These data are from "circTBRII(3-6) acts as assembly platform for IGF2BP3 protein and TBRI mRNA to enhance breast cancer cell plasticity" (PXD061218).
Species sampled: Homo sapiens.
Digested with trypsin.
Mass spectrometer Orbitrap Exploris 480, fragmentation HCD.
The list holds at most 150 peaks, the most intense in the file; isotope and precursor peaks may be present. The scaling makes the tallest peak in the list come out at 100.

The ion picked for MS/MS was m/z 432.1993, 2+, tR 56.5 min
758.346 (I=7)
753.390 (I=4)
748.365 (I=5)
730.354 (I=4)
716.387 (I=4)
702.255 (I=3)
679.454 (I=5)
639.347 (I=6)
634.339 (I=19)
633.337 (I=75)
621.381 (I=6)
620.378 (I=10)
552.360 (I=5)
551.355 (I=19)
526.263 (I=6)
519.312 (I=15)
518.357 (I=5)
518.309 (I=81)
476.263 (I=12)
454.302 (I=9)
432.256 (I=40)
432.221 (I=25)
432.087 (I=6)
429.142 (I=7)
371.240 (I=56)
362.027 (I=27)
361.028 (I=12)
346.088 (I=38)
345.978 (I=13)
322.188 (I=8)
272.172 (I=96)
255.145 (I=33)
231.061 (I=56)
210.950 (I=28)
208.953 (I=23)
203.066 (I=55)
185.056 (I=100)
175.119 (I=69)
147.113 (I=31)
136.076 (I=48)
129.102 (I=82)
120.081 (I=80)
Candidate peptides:
1. DDDFVPR: confident
Calculated mass: 862.3821 Da
Precursor mass error: +2.3 ppm
Organism: Homo sapiens
Measured neutral mass: 862.384 Da
Annotation:
m/z 272.172: y2
m/z 518.309: y4
m/z 120.081: imm. F
m/z 633.337: y5
m/z 175.119: y1
m/z 371.240: y3
m/z 231.061: b2
m/z 203.066: a2
m/z 346.088: b3
m/z 255.145: y2-NH3
m/z 634.339: y5 13C
m/z 519.312: y4 13C
m/z 748.365: y6
m/z 730.354: y6-H2O